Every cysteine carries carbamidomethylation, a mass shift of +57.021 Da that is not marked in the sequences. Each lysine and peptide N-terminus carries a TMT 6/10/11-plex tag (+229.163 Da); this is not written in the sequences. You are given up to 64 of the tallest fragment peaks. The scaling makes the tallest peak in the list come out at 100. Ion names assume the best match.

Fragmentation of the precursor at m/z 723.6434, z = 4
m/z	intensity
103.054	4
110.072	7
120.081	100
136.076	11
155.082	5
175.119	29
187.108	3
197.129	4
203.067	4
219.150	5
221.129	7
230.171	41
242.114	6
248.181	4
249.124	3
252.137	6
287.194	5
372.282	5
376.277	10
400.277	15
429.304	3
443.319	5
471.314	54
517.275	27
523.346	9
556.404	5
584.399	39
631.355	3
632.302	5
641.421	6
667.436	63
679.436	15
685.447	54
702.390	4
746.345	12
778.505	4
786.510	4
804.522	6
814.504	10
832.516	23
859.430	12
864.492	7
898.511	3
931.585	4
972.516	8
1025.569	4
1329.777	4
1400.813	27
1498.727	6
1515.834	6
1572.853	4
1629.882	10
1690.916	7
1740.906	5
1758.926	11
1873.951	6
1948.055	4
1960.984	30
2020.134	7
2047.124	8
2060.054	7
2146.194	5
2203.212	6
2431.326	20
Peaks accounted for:
* 120.081 = immonium F
* 175.119 = y(1)
* 187.108 = internal-VS
* 203.067 = internal-SD
* 221.129 = internal-TF-CO
* 230.171 = tag ion
* 249.124 = internal-TF
* 287.194 = b(1)
* 372.282 = a(2)
* 400.277 = b(2)
* 429.304 = internal-AK
* 443.319 = a(3)
* 471.314 = b(3)
* 517.275 = y(4)
* 556.404 = a(4)
* 584.399 = b(4)
* 632.302 = y(5)
* 667.436 = b(5)-H2O
* 685.447 = b(5)
* 746.345 = y(6)
* 804.522 = a(6)
* 814.504 = b(6)-H2O
* 832.516 = b(6)
* 859.430 = y(7)
* 931.585 = b(7)
* 972.516 = y(8)
* 1329.777 = y(9)
* 1400.813 = y(10)
* 1515.834 = y(11)
* 1629.882 = y(12)
* 1740.906 = y(13)-H2O
* 1758.926 = y(13)
* 1873.951 = y(14)
* 1960.984 = y(15)
* 2060.054 = y(16)
Hits:
#1 GLAITFVSDENDAKILNDVQDR - very strong
Chemical formula: C120[13C]8H209N31[15N]2O42; Calculated mass: 2890.5442 Da; Mass error: +0.1 ppm; Intensity explained: 77%; Backbone bonds with an ion: 19 of 21; Precursor neutral mass: 2890.544 Da; Order taken from the database: V19-D21

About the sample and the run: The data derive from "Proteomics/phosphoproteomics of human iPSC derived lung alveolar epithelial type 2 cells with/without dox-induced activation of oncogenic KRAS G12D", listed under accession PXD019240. The material is from Homo sapiens. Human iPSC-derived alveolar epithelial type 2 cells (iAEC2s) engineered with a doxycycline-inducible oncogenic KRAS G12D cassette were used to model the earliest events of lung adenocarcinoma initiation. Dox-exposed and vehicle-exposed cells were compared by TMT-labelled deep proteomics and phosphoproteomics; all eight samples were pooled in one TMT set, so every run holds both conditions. Recorded for this sample: strain: iPSC line with NKX2-1 GFP and SFTPC tdTomato reporters; material: iPSC-derived alveolar epithelial type 2 cells; genotype: doxycycline-inducible KRAS G12D in AAVS1; extract: whole proteome; tmt mix: doxycycline vs vehicle. The enzyme used for digestion was trypsin. Mass spectrometer used: Q Exactive HF-X. These are deconvoluted peaks, so an ion of higher charge, the precursor included, can appear at its 1+ m/z.